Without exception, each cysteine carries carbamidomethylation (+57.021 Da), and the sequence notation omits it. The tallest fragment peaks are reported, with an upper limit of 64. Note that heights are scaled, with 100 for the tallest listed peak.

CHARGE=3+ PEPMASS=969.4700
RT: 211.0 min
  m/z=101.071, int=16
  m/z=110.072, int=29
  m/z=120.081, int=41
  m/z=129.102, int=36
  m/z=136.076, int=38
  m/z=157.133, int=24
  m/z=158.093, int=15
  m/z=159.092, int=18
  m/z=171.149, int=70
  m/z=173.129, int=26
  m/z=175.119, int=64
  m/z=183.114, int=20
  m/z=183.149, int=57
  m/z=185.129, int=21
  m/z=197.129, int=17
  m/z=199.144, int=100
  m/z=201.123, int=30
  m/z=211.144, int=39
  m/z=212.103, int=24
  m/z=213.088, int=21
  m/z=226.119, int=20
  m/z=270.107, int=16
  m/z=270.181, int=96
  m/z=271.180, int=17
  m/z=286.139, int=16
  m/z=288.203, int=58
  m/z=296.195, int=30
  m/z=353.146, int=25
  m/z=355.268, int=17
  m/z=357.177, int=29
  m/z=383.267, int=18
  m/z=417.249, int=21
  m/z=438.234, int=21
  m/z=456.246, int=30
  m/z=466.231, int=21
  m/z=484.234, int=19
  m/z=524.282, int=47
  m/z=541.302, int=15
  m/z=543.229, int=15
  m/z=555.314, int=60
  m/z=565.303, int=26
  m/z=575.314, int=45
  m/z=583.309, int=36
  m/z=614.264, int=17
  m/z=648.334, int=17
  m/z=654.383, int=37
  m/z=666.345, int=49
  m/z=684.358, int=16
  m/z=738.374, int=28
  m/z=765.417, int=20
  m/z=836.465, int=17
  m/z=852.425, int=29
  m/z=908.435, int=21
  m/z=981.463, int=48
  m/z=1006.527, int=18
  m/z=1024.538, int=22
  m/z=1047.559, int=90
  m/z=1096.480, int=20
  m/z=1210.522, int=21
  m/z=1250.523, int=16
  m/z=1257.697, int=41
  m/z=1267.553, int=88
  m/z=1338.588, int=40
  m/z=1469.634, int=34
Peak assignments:
199.144 → b2
270.181 → b3
1267.553 → y11
171.149 → a2
175.119 → y1
555.314 → b6
288.203 → y2
981.463 → y8
575.314 → y5
1338.588 → y12
136.076 → Y immonium
654.383 → b7
583.309 → internal-PDGTLV
1469.634 → y13
201.123 → internal-VT
357.177 → internal-ALGD
852.425 → y7
738.374 → y6
173.129 → internal-VT-28
157.133 → internal-AL-28
1024.538 → b11
185.129 → internal-AL
417.249 → y3
213.088 → internal-PD
183.114 → internal-VT-18
1006.527 → b11-18
383.267 → b4
355.268 → a4
271.180 → y2-17
197.129 → internal-VP
1250.523 → y11-17
286.139 → internal-LGD
270.107 → internal-PDG
158.093 → y1-17
Shortlist:
* VVALGDVPDGTLVTVMAGNDENYSAELR selected as M+1 (prob. 0.90)
Modified residues: none | Chemical formula: C124H201N33O45S | Theoretical neutral mass: 2904.4175 Da | Explained intensity: 59% | Cleavages seen: 16 of 27 | Protein match: Runt-related transcription factor 1 (RUNX1, Q01196) | Protein positions: 91-118 | Protein's organism: Homo sapiens | Measured neutral mass: 2905.388 Da (M+1 peak)

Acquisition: Derived from Homo sapiens. The sample: material: peripheral blood mononuclear cells; treatment: inflammatory stimulation; extract: nuclear proteins; method: Q Exactive LC-MS/MS. The protease used was trypsin. Note that fragmentation was by HCD.